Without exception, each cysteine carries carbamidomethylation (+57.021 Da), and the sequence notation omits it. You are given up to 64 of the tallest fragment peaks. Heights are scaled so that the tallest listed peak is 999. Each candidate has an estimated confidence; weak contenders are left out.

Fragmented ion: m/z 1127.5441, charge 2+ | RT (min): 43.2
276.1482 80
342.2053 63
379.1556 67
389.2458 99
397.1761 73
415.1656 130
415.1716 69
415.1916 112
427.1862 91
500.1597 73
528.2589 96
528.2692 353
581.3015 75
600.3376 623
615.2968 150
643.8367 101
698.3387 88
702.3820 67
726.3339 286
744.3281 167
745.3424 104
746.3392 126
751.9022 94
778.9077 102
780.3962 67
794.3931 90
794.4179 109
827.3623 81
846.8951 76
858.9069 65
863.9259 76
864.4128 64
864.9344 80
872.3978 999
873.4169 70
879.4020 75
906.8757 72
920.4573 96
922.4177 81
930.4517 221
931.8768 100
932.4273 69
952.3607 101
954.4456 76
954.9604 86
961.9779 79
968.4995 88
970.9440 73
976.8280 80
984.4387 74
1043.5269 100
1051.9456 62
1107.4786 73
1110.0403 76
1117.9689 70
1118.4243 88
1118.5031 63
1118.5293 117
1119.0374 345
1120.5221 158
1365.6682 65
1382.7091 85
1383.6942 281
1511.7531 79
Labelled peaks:
* 389.2458 = y3
* 397.1761 = b4-18
* 528.2692 = b5
* 600.3376 = y5
* 615.2968 = b6
* 726.3339 = b7-18
* 744.3281 = b7
* 863.9259 = y15^2
* 872.3978 = b8
* 920.4573 = y16^2
* 930.4517 = y8
* 968.4995 = y17-17^2
* 1043.5269 = y9
* 1118.5293 = precursor-18^2
* 1119.0374 = precursor-17^2
* 1365.6682 = y12-17
* 1382.7091 = y12
Best hit: DADLLSEQPNQIDNTPNLEK, probability 0.90
Modifications: none
Theoretical neutral mass: 2253.0761 Da
Error: -1.1 ppm
Intensity explained: 49%
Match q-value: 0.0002
Source protein: Uncharacterized protein (NEF87_004170, A0ABY6HWT9)
Measured neutral mass: 2253.074 Da
Order taken from the database: D1-L4, P9-Q11, D13-T15, P16-N17, L18-K20

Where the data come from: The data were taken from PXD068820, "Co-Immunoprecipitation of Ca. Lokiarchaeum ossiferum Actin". Taxon: Candidatus Lokiarchaeum ossiferum. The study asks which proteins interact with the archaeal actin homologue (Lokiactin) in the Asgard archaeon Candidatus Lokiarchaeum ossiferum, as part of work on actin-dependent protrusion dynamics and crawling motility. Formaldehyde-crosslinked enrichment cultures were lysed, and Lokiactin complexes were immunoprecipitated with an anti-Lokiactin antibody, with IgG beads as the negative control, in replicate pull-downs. Sample details: material: formaldehyde-crosslinked cell lysate; treatment: anti-Lokiactin antibody pull-down; extract: immunoprecipitation, on-bead digest. The enzyme used for digestion was trypsin. These spectra were measured on timsTOF HT.